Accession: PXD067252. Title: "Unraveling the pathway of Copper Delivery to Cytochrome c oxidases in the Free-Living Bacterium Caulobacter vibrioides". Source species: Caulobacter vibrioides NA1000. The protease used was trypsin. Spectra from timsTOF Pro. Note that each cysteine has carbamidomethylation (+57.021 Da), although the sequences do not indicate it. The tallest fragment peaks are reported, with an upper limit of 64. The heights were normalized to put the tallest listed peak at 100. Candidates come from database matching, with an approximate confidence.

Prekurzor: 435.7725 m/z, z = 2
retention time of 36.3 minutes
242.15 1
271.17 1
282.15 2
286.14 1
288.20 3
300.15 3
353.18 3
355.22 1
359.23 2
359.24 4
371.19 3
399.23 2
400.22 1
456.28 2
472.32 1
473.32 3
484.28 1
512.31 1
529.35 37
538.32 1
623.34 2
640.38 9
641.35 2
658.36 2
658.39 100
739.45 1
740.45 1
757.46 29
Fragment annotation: 288.20 (y(2) +LR), 359.24 (y(3) +A), 472.32 (y(4) +L), 529.35 (y(5) +G), 658.39 (y(6) +E), 757.46 (y(7) +V), 399.23 (b(4)), 512.31 (b(5) +L), 640.38 (y(6)-H2O), 641.35 (y(6)-NH3), 739.45 (y(7)-H2O), 242.15 (internal GLA), 286.14 (internal VEG), 371.19 (internal EGLA)
Peptide call: IVEGLALR
How sure: 99%
Monoisotopic mass: 869.5335 Da; Share of listed intensity explained: 89%; Observed mass: 869.530 Da; Specificity: one end was not made by the enzyme